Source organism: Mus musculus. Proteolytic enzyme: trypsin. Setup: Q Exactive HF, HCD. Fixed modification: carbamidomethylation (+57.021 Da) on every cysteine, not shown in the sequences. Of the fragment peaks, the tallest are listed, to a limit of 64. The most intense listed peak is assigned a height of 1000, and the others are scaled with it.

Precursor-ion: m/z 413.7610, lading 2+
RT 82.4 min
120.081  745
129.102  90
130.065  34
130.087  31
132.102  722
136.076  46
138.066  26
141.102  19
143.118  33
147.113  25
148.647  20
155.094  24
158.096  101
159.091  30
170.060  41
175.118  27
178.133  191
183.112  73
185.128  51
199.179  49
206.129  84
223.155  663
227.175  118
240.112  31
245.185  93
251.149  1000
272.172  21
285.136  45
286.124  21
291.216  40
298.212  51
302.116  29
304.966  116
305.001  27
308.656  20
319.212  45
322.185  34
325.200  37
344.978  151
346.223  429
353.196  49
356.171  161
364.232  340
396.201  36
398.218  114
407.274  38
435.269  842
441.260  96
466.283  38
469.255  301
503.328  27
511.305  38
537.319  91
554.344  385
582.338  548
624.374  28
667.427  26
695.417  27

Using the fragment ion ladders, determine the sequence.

Precursor (2+) at m/z 413.7610: neutral mass 825.507 Da.

b ions: N-terminus first, starting mass one proton (1.007):
b2 251.149: +250.142 = a gap consistent with H + L/I
b3 364.232: +113.083 = L/I
b4 435.269: +71.037 = A
b5 582.338: +147.069 = F
b6 695.417: +113.079 = L/I
Final b -> MH+ less water: 113.09 = L/I

These steps get as far as <250.142>LAFLL, leaving the gaps open. L is written for L/I.

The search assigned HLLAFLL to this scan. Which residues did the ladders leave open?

HL weighs 250.143, for the gap of 250.142.
Total: 825.511 Da calculated, 825.507 Da from the precursor.

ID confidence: fairly confident
Also possible: HILAFLL (doubtful)
Fragment annotation (best match):
m/z 120.081: Imm-F
m/z 132.102: y1
m/z 185.128: internal-LA
m/z 223.155: a2
m/z 227.175: y2-H2O
m/z 245.185: y2
m/z 251.149: b2
m/z 298.212: internal-LLA
m/z 346.223: b3-H2O
m/z 364.232: b3
m/z 407.274: a4
m/z 435.269: b4
m/z 554.344: a5
m/z 582.338: b5
m/z 667.427: a6
m/z 695.417: b6